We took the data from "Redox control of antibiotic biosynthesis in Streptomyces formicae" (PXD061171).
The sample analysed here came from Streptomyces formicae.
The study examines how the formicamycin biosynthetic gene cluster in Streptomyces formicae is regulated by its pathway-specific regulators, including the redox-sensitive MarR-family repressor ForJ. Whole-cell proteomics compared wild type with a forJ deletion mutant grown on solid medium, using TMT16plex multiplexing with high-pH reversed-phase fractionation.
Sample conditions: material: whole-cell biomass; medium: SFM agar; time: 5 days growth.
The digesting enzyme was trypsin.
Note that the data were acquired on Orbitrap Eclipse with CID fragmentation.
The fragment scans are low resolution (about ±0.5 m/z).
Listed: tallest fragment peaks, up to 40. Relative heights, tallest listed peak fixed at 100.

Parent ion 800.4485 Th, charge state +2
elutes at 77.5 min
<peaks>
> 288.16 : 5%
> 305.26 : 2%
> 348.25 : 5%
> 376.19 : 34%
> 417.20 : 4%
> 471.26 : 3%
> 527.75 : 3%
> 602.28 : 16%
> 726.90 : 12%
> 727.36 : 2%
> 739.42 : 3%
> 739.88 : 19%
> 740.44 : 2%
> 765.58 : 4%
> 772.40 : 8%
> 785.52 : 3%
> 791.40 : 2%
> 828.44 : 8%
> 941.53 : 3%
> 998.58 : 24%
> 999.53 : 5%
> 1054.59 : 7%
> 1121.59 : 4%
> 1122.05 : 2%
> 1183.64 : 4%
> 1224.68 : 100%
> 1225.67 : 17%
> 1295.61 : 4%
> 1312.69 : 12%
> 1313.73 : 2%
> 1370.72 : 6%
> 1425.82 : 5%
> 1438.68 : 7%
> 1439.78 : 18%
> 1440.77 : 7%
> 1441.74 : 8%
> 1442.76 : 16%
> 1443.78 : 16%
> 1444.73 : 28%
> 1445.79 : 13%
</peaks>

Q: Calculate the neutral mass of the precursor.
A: The m/z less the proton mass (1.00728), all multiplied by 2, is 1598.882 Da.

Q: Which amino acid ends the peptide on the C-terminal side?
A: R, that is, arginine.

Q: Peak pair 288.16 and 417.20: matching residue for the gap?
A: That is a gap of 129.04, so it matches glutamate (E) (residue mass 129.04).

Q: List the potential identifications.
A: [TMTpro]-APEPELIEELR
Estimated confidence: very high, 99%

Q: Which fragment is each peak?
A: 288.16: y2, 348.25: a1, 376.19: b1, 417.20: y3, 602.28: b3, 772.40: y6, 791.40: parent-H2O++, 828.44: b5, 941.53: b6, 998.58: y8, 999.53: y8 isotope, 1054.59: b7, 1183.64: b8, 1224.68: y10, 1225.67: y10 isotope, 1295.61: b9-NH3, 1312.69: b9, 1313.73: b9 isotope, 1425.82: b10

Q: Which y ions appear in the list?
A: y2, y3, y6, y8 and y10.